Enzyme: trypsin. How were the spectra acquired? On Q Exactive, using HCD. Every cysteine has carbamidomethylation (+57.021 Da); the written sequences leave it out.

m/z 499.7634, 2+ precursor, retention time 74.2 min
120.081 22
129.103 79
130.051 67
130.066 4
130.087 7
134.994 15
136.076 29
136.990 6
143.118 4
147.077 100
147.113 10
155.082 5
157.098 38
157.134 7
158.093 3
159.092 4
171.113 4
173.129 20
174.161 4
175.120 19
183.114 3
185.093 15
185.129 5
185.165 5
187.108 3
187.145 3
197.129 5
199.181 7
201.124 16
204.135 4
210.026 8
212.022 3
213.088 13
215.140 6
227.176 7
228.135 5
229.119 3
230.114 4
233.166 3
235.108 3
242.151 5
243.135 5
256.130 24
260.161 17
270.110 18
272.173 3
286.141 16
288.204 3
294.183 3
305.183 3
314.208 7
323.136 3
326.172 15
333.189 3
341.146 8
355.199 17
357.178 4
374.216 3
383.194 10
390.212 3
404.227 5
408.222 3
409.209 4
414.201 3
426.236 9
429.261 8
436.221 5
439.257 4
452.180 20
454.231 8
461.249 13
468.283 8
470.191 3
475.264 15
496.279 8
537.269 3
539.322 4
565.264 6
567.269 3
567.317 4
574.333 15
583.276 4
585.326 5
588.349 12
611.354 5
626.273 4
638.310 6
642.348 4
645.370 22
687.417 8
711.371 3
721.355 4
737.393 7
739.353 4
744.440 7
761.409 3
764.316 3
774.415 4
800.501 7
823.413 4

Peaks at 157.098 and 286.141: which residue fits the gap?
They sit 129.043 apart, and that matches glutamate (E) (residue mass 129.043).

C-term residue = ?
Q = glutamine.

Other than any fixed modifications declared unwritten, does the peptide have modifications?
No modifications to list.

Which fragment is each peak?
147.077 → y1 +Q
260.161 → y2 +L
585.326 → y5 +PDL
642.348 → y6 +G
157.098 → b2 +GV
286.141 → b3 +E
357.178 → b4 +A
414.201 → b5 +G
130.051 → y1-NH3
242.151 → y2-H2O
243.135 → y2-NH3
567.317 → y5-H2O
721.355 → b8-H2O
129.103 → a2
270.110 → internal-GPD
326.172 → internal-PDL
341.146 → internal-AGPD
383.194 → internal-GPDL
439.257 → internal-PDLL

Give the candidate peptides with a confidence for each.
#1 GVEAGPDLLQ, confident, 99%

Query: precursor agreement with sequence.
The expected m/z is 499.7613, making the error +4.2 ppm.